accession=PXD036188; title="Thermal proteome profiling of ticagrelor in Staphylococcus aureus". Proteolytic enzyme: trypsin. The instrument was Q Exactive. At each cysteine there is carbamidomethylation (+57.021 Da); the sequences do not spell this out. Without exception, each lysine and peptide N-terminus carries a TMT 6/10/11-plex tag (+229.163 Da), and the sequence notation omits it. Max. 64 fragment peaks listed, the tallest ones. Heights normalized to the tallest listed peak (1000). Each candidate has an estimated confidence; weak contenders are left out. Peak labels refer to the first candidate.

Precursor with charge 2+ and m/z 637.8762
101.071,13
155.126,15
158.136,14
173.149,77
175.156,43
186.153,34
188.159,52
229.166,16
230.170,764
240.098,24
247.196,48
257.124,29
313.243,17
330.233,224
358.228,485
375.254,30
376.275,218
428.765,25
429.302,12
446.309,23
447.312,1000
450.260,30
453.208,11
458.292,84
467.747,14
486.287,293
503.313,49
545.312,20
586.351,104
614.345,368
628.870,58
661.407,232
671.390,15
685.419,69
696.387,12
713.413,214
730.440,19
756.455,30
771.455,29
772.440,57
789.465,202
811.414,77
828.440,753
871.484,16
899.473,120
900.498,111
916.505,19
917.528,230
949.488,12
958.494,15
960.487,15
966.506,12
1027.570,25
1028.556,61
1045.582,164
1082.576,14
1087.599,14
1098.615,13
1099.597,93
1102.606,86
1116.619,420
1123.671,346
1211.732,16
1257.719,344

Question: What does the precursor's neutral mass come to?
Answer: That works out to 1273.738 Da: (m/z − 1.00728) × 2.

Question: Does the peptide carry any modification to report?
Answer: No, none to report.

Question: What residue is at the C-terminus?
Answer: Lysine [K].

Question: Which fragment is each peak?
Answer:
mz,ion
376.275,y1
447.312,y2
661.407,y4
789.465,y5
917.528,y6
358.228,b1
486.287,b2
614.345,b3
713.413,b4
828.440,b5
899.473,b6
429.302,y2-18
545.312,y3-17
771.455,y5-18
772.440,y5-17
900.498,y6-17
450.260,y6-18(2+)
696.387,b4-17
811.414,b5-17
330.233,a1
458.292,a2
586.351,a3
685.419,a4
871.484,a6
628.870,p-18(2+)
257.124,int QQ
101.071,immonium Q
230.170,tag ion

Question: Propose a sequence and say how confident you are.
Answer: QQQVDAK (prob. 0.99)

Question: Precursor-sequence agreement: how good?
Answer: Theoretical m/z 637.8771; mass error -1.4 ppm.